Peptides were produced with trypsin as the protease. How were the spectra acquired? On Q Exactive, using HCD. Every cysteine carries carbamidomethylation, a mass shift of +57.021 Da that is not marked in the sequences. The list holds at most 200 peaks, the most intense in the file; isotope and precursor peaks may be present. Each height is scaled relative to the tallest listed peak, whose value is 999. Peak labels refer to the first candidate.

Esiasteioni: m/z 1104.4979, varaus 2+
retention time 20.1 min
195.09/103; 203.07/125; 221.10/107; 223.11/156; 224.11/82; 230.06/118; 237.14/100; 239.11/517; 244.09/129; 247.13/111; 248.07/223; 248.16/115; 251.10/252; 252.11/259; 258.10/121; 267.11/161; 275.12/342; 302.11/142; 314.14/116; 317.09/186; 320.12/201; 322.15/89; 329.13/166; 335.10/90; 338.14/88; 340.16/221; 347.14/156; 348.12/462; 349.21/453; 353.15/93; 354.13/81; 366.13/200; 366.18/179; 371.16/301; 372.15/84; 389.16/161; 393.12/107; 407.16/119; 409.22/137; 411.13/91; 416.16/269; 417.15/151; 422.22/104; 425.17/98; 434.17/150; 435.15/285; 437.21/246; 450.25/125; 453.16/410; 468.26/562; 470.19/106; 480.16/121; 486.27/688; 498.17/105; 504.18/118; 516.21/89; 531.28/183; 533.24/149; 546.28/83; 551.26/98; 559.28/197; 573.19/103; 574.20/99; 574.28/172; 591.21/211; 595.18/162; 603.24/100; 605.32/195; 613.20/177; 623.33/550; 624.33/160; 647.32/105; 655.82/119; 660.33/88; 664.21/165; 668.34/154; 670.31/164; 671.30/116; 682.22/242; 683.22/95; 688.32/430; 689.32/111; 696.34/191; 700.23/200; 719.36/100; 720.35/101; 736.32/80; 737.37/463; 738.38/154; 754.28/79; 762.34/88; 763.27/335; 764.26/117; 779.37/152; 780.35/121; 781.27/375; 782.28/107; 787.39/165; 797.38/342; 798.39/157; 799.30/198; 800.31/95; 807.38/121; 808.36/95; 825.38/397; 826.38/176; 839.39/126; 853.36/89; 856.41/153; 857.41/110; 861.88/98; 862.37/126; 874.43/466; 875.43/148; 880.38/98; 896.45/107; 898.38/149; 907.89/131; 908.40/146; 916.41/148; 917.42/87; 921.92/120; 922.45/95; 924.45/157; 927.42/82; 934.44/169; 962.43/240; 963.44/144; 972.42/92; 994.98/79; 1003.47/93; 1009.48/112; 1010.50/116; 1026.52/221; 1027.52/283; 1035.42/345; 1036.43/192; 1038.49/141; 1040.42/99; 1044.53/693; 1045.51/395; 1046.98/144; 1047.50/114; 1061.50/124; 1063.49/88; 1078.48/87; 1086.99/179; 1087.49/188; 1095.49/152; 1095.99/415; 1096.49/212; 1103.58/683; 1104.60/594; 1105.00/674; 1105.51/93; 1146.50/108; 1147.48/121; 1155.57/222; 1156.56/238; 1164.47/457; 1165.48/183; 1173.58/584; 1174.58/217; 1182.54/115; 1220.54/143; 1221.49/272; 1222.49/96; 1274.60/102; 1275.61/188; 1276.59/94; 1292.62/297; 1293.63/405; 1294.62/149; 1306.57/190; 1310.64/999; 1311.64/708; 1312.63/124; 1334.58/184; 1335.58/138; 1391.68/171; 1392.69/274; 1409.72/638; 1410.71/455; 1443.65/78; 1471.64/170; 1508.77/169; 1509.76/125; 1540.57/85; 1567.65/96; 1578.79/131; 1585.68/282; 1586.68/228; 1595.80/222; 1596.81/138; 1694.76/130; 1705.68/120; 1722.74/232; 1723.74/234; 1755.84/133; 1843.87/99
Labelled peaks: 1310.64 -> y11, 1311.64 -> y11 isotope, 1044.53 -> y9, 486.27 -> y4, 1409.72 -> y12, 1173.58 -> y10, 468.26 -> y4-H2O, 623.33 -> y5, 239.11 -> internal-HT, 874.43 -> y7, 737.37 -> y6, 348.12 -> b3-H2O, 1164.47 -> b10, 1410.71 -> y12 isotope, 349.21 -> y3, 1095.99 -> precursor-NH3^2, 453.16 -> b4, 1293.63 -> y11-NH3, 781.27 -> b7-H2O, 1035.42 -> b9, 275.12 -> internal-HH, 1292.62 -> y11-H2O, 435.15 -> b4-H2O, 1027.52 -> y9-NH3, 1585.68 -> b14, 1392.69 -> y12-NH3, 1221.49 -> b11, 252.11 -> internal-HN, 251.10 -> internal-SY, 437.21 -> internal-HEGL, 682.22 -> b6-H2O, 1156.56 -> y10-NH3, 1723.74 -> b15 isotope, 1722.74 -> b15, 1586.68 -> b14 isotope, 248.07 -> internal-SC, 1595.80 -> y14, 1155.57 -> y10-H2O, 1026.52 -> y9-H2O, 340.16 -> internal-HTT, 1174.58 -> y10 isotope, 1096.49 -> precursor-NH3^2 isotope, 700.23 -> b6, 366.13 -> b3, 799.30 -> b7, 605.32 -> y5-H2O, 1036.43 -> b9 isotope, 317.09 -> internal-SCS-H2O, 1334.58 -> b12, 1165.48 -> b10 isotope, 366.18 -> internal-VHE, 613.20 -> b5, 1391.68 -> y12-H2O, 1471.64 -> b13, 1508.77 -> y13, 329.13 -> internal-CSV-H2O, 595.18 -> b5-H2O, 267.11 -> internal-HE, 624.33 -> y5 isotope, 347.14 -> internal-CSV, 223.11 -> internal-SY-CO, 738.38 -> y6 isotope, 856.41 -> y7-H2O, 1095.49 -> precursor-H2O^2, 434.17 -> internal-SCSV, 898.38 -> b8, 875.43 -> y7 isotope, 1046.98 -> y18^2, 1038.49 -> y18-NH3^2, 1596.81 -> y14 isotope, 1335.58 -> b12 isotope, 1755.84 -> y15, 1578.79 -> y14-NH3, 1509.76 -> y13 isotope, 203.07 -> b2, 655.82 -> y11^2, 230.06 -> internal-SC-H2O, 248.16 -> y2, 247.13 -> internal-HH-CO, 393.12 -> internal-YSC-H2O, 221.10 -> internal-HT-H2O, 782.28 -> b7-H2O isotope, 498.17 -> internal-SYSC, 647.32 -> y11-NH3^2, 422.22 -> internal-GLHN, 720.35 -> y6-NH3, 237.14 -> internal-VH, 719.36 -> y6-H2O, 861.88 -> b15^2, 425.17 -> a4, 1222.49 -> b11 isotope, 1567.65 -> b14-H2O, 800.31 -> b7 isotope, 683.22 -> b6-H2O isotope, 1003.47 -> y17^2, 972.42 -> b17-NH3^2, 411.13 -> internal-YSC, 335.10 -> internal-SCS, 853.36 -> b15-NH3^2, 322.15 -> internal-HTT-H2O, 338.14 -> a3, 224.11 -> internal-HN-CO, 736.32 -> b13^2
Interpretation: N[Deamidated]SYSCSVVHEGLHNHHTTK, confident, 99%
Chemical formula: C92H138N30O32S
Calculated mass: 2206.9814 Da
Mass error: -0.1 ppm
Intensity explained: 61%
Residues whose order the peaks leave open: T18-K19